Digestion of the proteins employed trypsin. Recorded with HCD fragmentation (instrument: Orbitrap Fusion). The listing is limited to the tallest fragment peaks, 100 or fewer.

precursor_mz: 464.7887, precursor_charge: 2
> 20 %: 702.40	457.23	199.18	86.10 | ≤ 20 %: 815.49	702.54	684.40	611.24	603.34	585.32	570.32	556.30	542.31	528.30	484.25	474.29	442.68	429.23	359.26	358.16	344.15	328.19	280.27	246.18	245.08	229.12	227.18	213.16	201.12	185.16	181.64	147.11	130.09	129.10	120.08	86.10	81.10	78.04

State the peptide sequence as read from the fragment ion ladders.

The precursor is at m/z 464.7887, its charge is 2+, and its neutral mass is 927.563 Da.

y ions read from the C-terminal end; the starting point is water plus a proton (19.018):
y1 147.11: +128.09 = K
y2 246.18: +99.07 = V
y3 359.26: +113.08 = L/I
y4 474.29: +115.03 = D
y5 603.34: +129.05 = E
y6 702.40: +99.06 = V
y7 815.49: +113.09 = L/I
How far from the last y ion to MH+? 113.08 = L/I

b series, N-terminal end first, starting from the mass of a proton (1.007):
b2 227.18: +226.17 = possibly L/I + L/I
b? 570.32: +343.14 = residues not identified by this step
How far from the last b ion to MH+ minus water? 340.24 = residues not identified by this step

Peptide: ILVEDLVK | calculated mass: 927.564 Da. Note that the steps do not separate L from I.

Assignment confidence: 99%
Peaks accounted for: 86.10 imm(L/I); 702.40 y6+; 199.18 a2+; 457.23 int LVED; 815.49 y7+; 344.15 int VED; 227.18 b2+; 603.34 y5+; 474.29 y4+; 246.18 y2+; 147.11 y1+; 358.16 int EDL; 229.12 int VE; 185.16 int LV-CO; 359.26 y3+; 213.16 int LV; 570.32 b5+; 130.09 y1-NH3+; 245.08 int ED; 201.12 int VE-CO; 328.19 int DLV; 129.10 y1-H2O+; 684.40 y6-H2O+; 585.32 y5-H2O+